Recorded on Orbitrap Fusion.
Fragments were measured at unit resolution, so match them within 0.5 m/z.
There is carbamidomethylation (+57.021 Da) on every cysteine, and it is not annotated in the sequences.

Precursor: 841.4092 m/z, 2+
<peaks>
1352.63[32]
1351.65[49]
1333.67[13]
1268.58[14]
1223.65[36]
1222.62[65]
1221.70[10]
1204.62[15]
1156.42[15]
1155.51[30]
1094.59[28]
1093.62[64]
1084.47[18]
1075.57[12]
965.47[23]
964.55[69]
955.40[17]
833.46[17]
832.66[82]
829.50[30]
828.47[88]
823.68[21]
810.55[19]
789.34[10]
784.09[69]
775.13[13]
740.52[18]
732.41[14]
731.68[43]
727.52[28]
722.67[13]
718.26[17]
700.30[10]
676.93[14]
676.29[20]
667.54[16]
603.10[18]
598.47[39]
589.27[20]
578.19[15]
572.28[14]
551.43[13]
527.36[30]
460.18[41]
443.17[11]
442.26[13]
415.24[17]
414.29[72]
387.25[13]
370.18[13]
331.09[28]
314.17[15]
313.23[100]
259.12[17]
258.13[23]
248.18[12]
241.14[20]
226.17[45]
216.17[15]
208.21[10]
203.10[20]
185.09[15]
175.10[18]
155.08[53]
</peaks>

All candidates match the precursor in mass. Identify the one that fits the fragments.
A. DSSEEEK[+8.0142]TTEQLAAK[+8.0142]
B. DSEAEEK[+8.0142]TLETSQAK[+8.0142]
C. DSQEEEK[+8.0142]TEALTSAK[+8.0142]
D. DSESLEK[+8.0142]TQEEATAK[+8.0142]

DSQEEEK[+8.0142]TEALTSAK[+8.0142], listed as C.

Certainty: 99%
Peak labels:
155.08,y1
175.10,a2
185.09,b2-H2O
203.10,b2
208.21,y2-H2O
226.17,y2
313.23,y3
331.09,b3
414.29,y4
415.24,y4+i
442.26,b4-H2O
460.18,b4
527.36,y5
572.28,b5-NH3
589.27,b5
598.47,y6
667.54,y12-H2O(2+)
676.29,y12(2+) or b12-H2O(2+)
700.30,b6-H2O
718.26,b6
727.52,y7
740.52,y13(2+)
784.09,y14(2+)
828.47,y8
829.50,y8+i
832.66,precursor-H2O(2+)
955.40,b8
964.55,y9
965.47,y9+i
1075.57,y10-H2O
1084.47,b9
1093.62,y10
1094.59,y10+i
1155.51,b10
1156.42,b10+i
1204.62,y11-H2O
1222.62,y11
1223.65,y11+i
1268.58,b11
1333.67,y12-H2O
1351.65,y12
1352.63,y12+i